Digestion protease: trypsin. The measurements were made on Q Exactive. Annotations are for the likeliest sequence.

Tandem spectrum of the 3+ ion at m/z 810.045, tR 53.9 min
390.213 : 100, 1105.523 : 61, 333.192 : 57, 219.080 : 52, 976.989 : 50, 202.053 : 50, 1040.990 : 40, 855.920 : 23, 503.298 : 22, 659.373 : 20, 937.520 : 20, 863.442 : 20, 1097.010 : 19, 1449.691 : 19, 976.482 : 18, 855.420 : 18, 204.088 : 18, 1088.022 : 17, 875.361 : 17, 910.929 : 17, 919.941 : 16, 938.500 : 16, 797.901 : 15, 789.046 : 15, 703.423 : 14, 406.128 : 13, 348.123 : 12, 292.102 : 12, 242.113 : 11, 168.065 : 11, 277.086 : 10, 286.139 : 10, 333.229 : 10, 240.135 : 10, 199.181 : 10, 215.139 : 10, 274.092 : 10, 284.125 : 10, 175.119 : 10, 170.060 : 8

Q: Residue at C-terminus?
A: K, lysine.

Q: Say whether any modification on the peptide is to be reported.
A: Yes, report oxidation on M2.

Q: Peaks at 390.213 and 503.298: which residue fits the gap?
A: The spacing comes out at 113.085. That corresponds to leucine or isoleucine (L/I), residue mass 113.084.

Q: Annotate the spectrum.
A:
mz,ion
333.192,y2 +WK
390.213,y3 +G
503.298,y4 +I
937.520,y8
797.901,y13²⁺
855.420,y14²⁺ +D
919.941,y15²⁺ +E
976.482,y16²⁺ +L
1105.523,y18²⁺ +EE
219.080,b2 +AM[+15.9949]
348.123,b3 +E
910.929,y15-H2O²⁺
1097.010,y18-NH3²⁺
284.125,b3-CH4SO
277.086,int(M[+15.9949]E)
406.128,int(M[+15.9949]EE)
855.920,y14²⁺+i

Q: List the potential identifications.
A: AM[+15.9949]EELEDREGWEYASLIGWK
Certainty: 0.99

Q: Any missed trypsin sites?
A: The number of missed sites is 1: after R8.

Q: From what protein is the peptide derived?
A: Myoferlin (Myof, Q69ZN7), residues 1028 to 1047.

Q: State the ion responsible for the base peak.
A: At m/z 390.213: y3, corresponding to the last 3 residues (GWK), charge 1+.

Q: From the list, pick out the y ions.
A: y2, y3, y4, y8, y13, y14, y15, y16 and y18.